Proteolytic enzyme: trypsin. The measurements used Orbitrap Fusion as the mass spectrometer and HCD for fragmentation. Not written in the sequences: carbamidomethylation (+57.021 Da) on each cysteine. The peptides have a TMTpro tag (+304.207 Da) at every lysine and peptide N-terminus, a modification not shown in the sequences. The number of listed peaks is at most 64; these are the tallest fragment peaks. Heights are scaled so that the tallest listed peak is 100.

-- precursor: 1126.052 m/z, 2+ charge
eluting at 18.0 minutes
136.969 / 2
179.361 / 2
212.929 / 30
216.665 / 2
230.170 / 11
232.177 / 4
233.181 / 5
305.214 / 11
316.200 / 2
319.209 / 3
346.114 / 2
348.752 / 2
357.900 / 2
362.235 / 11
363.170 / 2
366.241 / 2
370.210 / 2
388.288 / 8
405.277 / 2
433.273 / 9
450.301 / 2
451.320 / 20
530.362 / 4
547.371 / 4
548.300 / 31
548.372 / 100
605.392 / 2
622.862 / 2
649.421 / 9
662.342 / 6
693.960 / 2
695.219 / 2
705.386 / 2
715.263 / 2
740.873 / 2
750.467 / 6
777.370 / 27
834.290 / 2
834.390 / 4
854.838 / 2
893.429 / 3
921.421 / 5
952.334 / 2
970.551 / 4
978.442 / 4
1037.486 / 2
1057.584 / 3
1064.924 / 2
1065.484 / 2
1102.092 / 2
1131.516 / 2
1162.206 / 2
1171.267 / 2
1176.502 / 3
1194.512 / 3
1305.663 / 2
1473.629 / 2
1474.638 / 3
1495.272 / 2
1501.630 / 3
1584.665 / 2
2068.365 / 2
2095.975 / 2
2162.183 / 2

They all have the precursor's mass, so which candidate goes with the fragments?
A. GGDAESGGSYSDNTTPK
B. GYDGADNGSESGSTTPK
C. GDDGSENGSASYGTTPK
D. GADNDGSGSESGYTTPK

D, i.e. GADNDGSGSESGYTTPK. Matched b and y ions by option: 6 for A, 6 for B, 9 for C and 17 for D.

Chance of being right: 99%
Peaks accounted for: {"451.320": "y1 +K", "548.372": "y2 +P", "649.421": "y3 +T", "750.467": "y4 +T", "970.551": "y6 +GY", "1057.584": "y7 +S", "362.235": "b1 +G", "433.273": "b2 +A", "548.300": "b3 +D", "662.342": "b4 +N", "777.370": "b5 +D", "834.390": "b6 +G", "921.421": "b7 +S", "978.442": "b8 +G", "1065.484": "b9 +S", "1194.512": "b10 +E", "1501.630": "b13 +SGY", "530.362": "y2-H2O", "1176.502": "b10-H2O", "1584.665": "b14-H2O", "405.277": "a2", "893.429": "a7", "1037.486": "a9", "305.214": "whole tag"}